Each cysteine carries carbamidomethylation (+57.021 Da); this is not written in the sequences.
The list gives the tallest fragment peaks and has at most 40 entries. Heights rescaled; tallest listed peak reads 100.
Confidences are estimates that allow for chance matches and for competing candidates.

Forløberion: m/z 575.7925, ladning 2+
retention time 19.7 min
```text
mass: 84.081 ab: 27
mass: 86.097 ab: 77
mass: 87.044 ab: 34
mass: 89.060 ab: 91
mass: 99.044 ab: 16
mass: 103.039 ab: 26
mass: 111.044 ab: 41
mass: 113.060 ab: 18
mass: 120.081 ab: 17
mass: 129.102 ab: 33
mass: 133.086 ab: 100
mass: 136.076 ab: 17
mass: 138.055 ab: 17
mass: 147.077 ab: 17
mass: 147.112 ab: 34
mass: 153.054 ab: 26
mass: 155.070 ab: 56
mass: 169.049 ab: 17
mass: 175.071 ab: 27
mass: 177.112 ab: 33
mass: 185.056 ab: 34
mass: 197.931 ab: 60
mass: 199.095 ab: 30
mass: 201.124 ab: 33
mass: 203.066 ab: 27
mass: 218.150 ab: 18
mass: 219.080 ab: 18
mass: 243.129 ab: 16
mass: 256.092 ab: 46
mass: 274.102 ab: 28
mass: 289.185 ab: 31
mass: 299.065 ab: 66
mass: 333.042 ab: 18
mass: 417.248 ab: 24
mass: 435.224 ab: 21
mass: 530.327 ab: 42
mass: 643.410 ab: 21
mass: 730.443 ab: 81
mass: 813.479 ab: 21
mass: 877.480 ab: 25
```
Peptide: DSAM[Oxidation]SLIQAAK - 0.99
Modified residues: oxidation on M4; Molecular formula: C47H83N13O18S; Monoisotopic mass: 1149.5700 Da; Error: +0.4 ppm; Share of listed intensity explained: 46%; Bond coverage: 9 of 10; Source protein: Catenin alpha-1 (Ctnna1, P26231); Observed mass: 1149.570 Da; Order not fixed by the main ion series: D1-S2
Assignments:
84.081 → immonium K-NH3
86.097 → immonium L/I
129.102 → y1-H2O
147.112 → y1
175.071 → a2
185.056 → b2-H2O
201.124 → y2-NH3
203.066 → b2
218.150 → y2
256.092 → b3-H2O
274.102 → b3
289.185 → y3
417.248 → y4
530.327 → y5
643.410 → y6
730.443 → y7
813.479 → y8-CH4SO
877.480 → y8

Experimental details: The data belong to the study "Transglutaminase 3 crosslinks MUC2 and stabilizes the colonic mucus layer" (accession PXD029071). Sample source (organism): Mus musculus. Sample conditions: strain: C57BL/6N; material: colonic mucus, MUC2 gel band; genotype: wild type. Proteins were cut into peptides with trypsin. Spectra from Q Exactive HF, fragmentation method HCD.